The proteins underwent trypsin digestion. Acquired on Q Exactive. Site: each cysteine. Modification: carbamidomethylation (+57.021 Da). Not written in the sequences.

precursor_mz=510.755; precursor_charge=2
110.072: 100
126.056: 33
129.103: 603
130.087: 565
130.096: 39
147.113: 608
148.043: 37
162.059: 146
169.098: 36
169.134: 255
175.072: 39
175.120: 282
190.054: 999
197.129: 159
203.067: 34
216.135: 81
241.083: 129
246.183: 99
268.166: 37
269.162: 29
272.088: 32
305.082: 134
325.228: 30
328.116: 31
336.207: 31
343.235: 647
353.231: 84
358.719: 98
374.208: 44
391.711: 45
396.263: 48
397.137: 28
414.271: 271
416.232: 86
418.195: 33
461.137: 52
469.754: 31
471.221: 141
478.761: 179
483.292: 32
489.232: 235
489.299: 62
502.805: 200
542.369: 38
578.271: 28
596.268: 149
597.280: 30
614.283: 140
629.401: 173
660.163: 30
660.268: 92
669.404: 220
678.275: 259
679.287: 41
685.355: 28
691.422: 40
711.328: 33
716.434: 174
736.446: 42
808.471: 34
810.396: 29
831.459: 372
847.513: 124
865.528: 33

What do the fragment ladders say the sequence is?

The 2+ precursor at m/z 510.755 corresponds to a neutral mass of 1019.495 Da.

y ions, from the C-terminus, starting at water plus a proton (19.018):
y1 147.113: +128.095 = K
y2 246.183: +99.070 = V
y3 343.235: +97.052 = P
y4 414.271: +71.036 = A
y5 542.369: +128.098 = K
y6 629.401: +87.032 = S
y7 716.434: +87.033 = S
y8 831.459: +115.025 = D
Intact peptide (MH+) less the final y ion: 189.04 = M(+15.99) with the terminal +42.01

b ladder, starting at 1.007 for a proton, read from the N-terminus:
b1 190.054: +189.047 = M(+15.99) with the terminal +42.01
b2 305.082: +115.028 = D
b(n) 678.275: +373.193 = residues left unassigned
Step from the last b ion to MH+ less water: 324.22 = residues left unassigned

The spectrum is assigned to (ac)-M(ox)DSSKAPVK, calculated mass 1019.496 Da.

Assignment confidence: 99%
Matched peaks:
147.113 → y1
246.183 → y2
343.235 → y3
414.271 → y4
542.369 → y5
629.401 → y6
716.434 → y7
358.719 → y7++
831.459 → y8
416.232 → y8++
190.054 → b1
305.082 → b2
678.275 → b6
129.103 → y1-H2O
130.087 → y1-NH3
396.263 → y4-H2O
241.083 → b2-CH4SO
328.116 → b3-CH4SO
461.137 → b4-H2O
614.283 → b6-CH4SO
660.268 → b6-H2O
711.328 → b7-CH4SO
810.396 → b8-CH4SO
162.059 → a1
478.761 → precursor-CH4SO++
169.098 → internal-AP
169.134 → internal-PV-CO
175.072 → internal-SS
197.129 → internal-PV
203.067 → internal-DS
216.135 → internal-SK
268.166 → internal-APV
418.195 → internal-DSSK